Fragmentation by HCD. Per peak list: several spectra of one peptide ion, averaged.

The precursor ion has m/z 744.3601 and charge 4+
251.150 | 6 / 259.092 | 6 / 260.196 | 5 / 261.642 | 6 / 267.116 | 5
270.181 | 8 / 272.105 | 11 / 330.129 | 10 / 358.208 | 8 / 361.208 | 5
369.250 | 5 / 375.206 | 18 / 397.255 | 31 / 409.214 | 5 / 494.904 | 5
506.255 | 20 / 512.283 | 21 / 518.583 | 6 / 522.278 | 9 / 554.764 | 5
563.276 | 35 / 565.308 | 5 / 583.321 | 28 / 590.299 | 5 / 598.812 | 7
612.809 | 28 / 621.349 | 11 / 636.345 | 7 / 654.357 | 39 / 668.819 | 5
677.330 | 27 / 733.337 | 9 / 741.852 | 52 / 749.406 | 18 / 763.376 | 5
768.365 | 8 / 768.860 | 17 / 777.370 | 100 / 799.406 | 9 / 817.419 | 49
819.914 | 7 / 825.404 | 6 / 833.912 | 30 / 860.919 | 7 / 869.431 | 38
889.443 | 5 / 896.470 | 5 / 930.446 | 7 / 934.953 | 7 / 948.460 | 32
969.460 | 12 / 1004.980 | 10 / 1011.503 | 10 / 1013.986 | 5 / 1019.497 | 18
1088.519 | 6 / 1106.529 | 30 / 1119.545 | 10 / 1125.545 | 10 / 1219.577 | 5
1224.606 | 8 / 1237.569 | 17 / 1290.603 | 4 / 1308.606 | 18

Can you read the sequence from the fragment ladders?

Given a precursor m/z of 744.3601 and a charge of 4+, the neutral mass equals 2973.411 Da.

y series, read from the C-terminus, beginning at water plus a proton (19.018):
y2 260.196: +241.178 = possibly K + L/I
y3 397.255: +137.059 = H
y4 512.283: +115.028 = a gap consistent with D
y5 583.321: +71.038 = A
y6 654.357: +71.036 = A
y7 817.419: +163.062 = Y
y8 948.460: +131.041 = M
y9 1019.497: +71.037 = A
y10 1106.529: +87.032 = S
y11 1237.569: +131.040 = M
y12 1308.606: +71.037 = A
Remainder from the last y ion to MH+: 1665.81 = a gap (residues unknown)

The b series is read from the N-terminus and starts from a proton (1.007):
b ion 522.278: +521.271 = a gap (residues unknown)
b ion 621.349: +99.071 = V
b ion 749.406: +128.057 = Q
b ion 896.470: +147.064 = F
b ion 1011.503: +115.033 = D
b ion 1125.545: +114.042 = N
b ion 1224.606: +99.061 = V

From b 1224.606, y 1308.606 and the neutral mass: 442.21 = a gap (residues unknown)

These steps get as far as <gap 521.271>VQFDNV<gap 442.21>AMSAMYAA<gap 115.028>H<gap 241.178>, leaving the gaps open.

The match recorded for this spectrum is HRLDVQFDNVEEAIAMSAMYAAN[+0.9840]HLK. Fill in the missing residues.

521.271 = HRLD (calculated 521.271)
442.21 = EEAI (calculated 442.206)
115.028 = N[+0.9840] (calculated 115.027)
241.178 = LK (calculated 241.179)
Peptide mass: 2973.411 Da (calculated).

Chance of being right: 99%
Explained peaks: int(HL) = 251.150, int(EE) = 259.092, y2 = 260.196, b4++ = 261.642, int(EEA) = 330.129, b6++ = 375.206, y3 = 397.255, y7++ = 409.214, b12+++ = 494.904, b8++ = 506.255, y4 = 512.283, b13+++ = 518.583, b4 = 522.278, b9-NH3++ = 554.764, b9++ = 563.276, y5 = 583.321, b10++ = 612.809, b5 = 621.349, y6 = 654.357, b11-NH3++ = 668.819, b11++ = 677.330, b12-NH3++ = 733.337, b12++ = 741.852, b6 = 749.406, b13-H2O++ = 768.365, b13-NH3++ = 768.860, b13++ = 777.370, y7 = 817.419, b14-NH3++ = 825.404, b14++ = 833.912, b15-NH3++ = 860.919, b15++ = 869.431, b7 = 896.470, b16++ = 934.953, y8 = 948.460, b17-H2O++ = 969.460, b18-H2O++ = 1004.980, b8 = 1011.503, b18++ = 1013.986, y9 = 1019.497, y10-H2O = 1088.519, y10 = 1106.529, b9 = 1125.545, b10 = 1224.606, y11 = 1237.569, y12-H2O = 1290.603, y12 = 1308.606